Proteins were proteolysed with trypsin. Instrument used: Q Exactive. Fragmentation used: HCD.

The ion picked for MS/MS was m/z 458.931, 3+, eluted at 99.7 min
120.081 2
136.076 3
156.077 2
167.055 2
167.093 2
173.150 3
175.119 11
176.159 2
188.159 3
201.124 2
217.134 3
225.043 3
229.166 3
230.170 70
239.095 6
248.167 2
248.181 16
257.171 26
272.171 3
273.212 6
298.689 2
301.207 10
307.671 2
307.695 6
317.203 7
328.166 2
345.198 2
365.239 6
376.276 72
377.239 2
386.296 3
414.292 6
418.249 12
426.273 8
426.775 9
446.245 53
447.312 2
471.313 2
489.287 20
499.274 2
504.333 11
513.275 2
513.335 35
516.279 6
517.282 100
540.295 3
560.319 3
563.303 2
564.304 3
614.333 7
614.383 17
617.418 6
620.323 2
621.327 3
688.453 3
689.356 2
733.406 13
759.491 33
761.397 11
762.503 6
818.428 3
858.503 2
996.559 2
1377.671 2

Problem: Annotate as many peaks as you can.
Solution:
120.081 → Imm-F
230.170 → whole tag
257.171 → y2++
298.689 → y3-H2O++
307.695 → y3++
317.203 → b1
376.276 → y1
418.249 → a2
446.245 → b2
489.287 → a3
499.274 → b3-H2O
513.335 → y2
517.282 → b3
614.333 → b4
614.383 → y3
733.406 → a5
761.397 → b5
858.503 → y5

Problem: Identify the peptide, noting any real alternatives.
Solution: [TMT6plex]-SEAPFTHK[TMT6plex] (prob. 99%)

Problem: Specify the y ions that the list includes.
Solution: y1, y2, y3 and y5.

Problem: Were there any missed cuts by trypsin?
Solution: No missed sites.

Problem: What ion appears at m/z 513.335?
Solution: The peak at m/z 513.335 is y2: the last 2 residues (HK), charge 1+.

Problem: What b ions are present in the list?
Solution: b1, b2, b3, b4 and b5.